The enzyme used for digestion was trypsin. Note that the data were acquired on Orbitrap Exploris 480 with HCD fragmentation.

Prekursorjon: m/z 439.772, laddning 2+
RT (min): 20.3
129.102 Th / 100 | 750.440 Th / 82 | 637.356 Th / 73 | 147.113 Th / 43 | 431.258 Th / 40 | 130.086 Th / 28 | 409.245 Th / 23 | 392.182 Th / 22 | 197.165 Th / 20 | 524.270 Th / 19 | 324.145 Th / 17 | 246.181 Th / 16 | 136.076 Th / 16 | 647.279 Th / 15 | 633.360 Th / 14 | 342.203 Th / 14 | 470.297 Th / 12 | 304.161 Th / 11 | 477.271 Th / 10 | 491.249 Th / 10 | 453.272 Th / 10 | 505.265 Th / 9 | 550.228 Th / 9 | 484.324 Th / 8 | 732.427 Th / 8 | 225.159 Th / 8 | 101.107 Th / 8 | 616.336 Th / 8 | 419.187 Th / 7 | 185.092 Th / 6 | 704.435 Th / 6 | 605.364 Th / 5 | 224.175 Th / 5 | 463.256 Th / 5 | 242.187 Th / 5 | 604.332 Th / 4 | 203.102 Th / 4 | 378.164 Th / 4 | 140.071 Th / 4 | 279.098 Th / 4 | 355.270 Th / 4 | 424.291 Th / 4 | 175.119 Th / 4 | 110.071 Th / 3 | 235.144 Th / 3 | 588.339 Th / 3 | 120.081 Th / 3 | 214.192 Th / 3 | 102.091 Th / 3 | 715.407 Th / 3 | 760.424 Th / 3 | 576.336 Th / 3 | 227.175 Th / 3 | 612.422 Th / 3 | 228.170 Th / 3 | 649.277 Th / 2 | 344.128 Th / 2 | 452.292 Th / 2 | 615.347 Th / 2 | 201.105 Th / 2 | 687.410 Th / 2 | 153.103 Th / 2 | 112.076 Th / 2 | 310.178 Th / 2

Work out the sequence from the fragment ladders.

With a charge of 2+, the precursor at m/z 439.772 amounts to 877.529 Da as a neutral molecule.

Reading from the C-terminal end, the y series starts at water plus a proton (19.018):
y1 147.113: +128.095 = K
y2 246.181: +99.068 = V
y3 409.245: +163.064 = Y
y4 524.270: +115.025 = D
y5 637.356: +113.086 = L/I
y6 750.440: +113.084 = L/I
Delta mass, final y ion to intact peptide (MH+): 128.10 = K

Reading the b ions from the N-terminus, with a proton (1.007) as the start:
b2 242.187: +241.180 = maybe K + L/I; order not shown
b3 355.270: +113.083 = L/I
b4 470.297: +115.027 = D
b5 633.360: +163.063 = Y
b6 732.427: +99.067 = V
From: last b ion; to: whole peptide (MH+ - H2O); difference: 128.10 = K

Result: KLLDYVK, 877.527 Da (calculated). The ladders do not distinguish L from I.

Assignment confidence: 0.99
Fragment annotation:
147.11: y1
246.18: y2
409.25: y3
524.27: y4
637.36: y5
750.44: y6
242.19: b2
355.27: b3
470.30: b4
633.36: b5
732.43: b6
129.10: y1-H2O
130.09: y1-NH3
228.17: y2-H2O
310.18: y5-H2O^2
224.18: b2-H2O
225.16: b2-NH3
453.27: b4-NH3
615.35: b5-H2O
616.34: b5-NH3
715.41: b6-NH3
101.11: a1
214.19: a2
605.36: a5
704.44: a6
431.26: precursor-NH3^2
227.18: LL internal
279.10: DY internal
342.20: LLD internal
378.16: DYV internal
392.18: LDY internal
491.25: LDYV internal
505.27: LLDY internal
136.08: imm(Y)